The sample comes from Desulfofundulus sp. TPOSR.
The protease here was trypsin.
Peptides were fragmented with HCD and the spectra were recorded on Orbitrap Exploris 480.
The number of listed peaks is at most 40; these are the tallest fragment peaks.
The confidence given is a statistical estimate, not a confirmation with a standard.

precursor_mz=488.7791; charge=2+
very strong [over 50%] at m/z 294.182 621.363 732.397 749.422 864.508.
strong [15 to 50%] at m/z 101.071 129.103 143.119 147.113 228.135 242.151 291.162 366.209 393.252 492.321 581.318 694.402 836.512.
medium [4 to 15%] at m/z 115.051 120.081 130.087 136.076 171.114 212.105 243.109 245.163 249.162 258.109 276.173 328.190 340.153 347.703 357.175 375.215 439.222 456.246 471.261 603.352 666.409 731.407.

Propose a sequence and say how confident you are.
1. GGIQEVVFK	99%

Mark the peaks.
147.113 [y1], 294.182 [y2], 393.252 [y3], 492.321 [y4], 621.363 [y5], 749.422 [y6], 375.215 [y6++], 115.051 [b2], 228.135 [b3], 129.103 [y1-H2O], 130.087 [y1-NH3], 276.173 [y2-H2O], 603.352 [y5-H2O], 731.407 [y6-H2O], 732.397 [y6-NH3], 366.209 [y6-H2O++], 143.119 [int GI-CO], 171.114 [int GI], 242.151 [int IQ], 258.109 [int QE], 328.190 [int EVV], 456.246 [int QEVV], 101.071 [Q immonium], 120.081 [F immonium]

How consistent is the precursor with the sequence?
Against the calculated m/z of 488.7767, the error is +4.8 ppm.